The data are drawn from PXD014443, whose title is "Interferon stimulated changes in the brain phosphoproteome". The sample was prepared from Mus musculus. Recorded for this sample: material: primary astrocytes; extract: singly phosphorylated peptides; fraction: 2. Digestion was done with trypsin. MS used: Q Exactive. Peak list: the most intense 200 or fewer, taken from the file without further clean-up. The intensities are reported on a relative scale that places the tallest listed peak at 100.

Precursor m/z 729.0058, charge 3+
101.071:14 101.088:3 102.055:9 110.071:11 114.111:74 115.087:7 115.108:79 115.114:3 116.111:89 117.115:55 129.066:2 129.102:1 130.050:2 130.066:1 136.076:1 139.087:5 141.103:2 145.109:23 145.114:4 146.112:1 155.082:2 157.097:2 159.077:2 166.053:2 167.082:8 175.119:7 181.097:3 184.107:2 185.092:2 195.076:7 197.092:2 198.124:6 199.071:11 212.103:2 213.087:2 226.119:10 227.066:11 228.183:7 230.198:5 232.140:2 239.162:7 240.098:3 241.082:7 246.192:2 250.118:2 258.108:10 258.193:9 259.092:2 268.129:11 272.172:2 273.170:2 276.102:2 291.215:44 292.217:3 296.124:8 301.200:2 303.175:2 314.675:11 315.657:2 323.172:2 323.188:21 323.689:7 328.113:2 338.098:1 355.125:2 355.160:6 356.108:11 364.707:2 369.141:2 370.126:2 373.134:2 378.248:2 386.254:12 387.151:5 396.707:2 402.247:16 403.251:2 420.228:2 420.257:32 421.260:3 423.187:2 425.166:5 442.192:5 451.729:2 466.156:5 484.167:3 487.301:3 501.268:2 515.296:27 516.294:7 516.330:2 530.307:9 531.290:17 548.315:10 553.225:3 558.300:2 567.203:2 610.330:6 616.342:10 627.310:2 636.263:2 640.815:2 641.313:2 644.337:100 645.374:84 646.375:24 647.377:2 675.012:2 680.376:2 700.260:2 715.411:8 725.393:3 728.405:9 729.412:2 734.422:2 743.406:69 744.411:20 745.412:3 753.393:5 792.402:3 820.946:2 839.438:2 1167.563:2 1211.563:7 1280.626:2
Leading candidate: (itraq4)-LQEEVPS(ph)EEQM(ox)PQEK(itraq4) - 0.99
Mods: an iTRAQ 4-plex tag on the N-terminus, phosphorylation on S7, oxidation on M11 and an iTRAQ 4-plex tag on K15 | Matched intensity: 80% | Cleavages seen: 10 of 14 | From protein: Golgi membrane protein 1 (Golm1, Q91XA2) | Residues: 207-221 | Protein's organism: Mus musculus | Measured neutral mass: 2183.996 Da
Assignments: 291.215 y1 +K(itraq4), 420.257 y2 +E, 548.315 y3 +Q, 645.374 y4 +P, 323.188 y4 2+, 792.402 y5 +M(ox), 396.707 y5 2+, 258.193 b1 +(itraq4)-L, 386.254 b2 +Q, 515.296 b3 +E, 644.337 b4 +E, 743.406 b5 +V, 402.247 y2-H2O, 530.307 y3-H2O, 531.290 y3-NH3, 314.675 y4-NH3 2+, 728.405 y5-CH4SO, 364.707 y5-CH4SO 2+, 451.729 y6-H2O 2+, 627.310 b4-NH3, 725.393 b5-H2O, 1167.563 b9-H3PO4, 230.198 a1, 487.301 a3, 616.342 a4, 715.411 a5, 198.124 PQ-CO internal, 226.119 PQ internal, 240.098 QE-H2O internal, 241.082 EE-H2O internal, 258.108 QE internal, 259.092 EE internal, 276.102 QM(ox) internal, 355.160 PQE internal, 369.141 QEE-H2O internal, 387.151 QEE internal, 101.071 Imm-Q, 102.055 Imm-E, 145.109 whole tag, 114.111 reporter, 115.108 reporter, 115.114 reporter, 116.111 reporter, 117.115 reporter, 146.112 whole tag 13C, 292.217 y1 13C, 323.689 y4 2+ 13C, 403.251 y2-H2O 13C, 421.260 y2 13C, 516.294 b3 13C, 646.375 y4 13C, 647.377 y4 13C2, 729.412 y5-CH4SO 13C, 744.411 b5 13C, 745.412 b5 13C2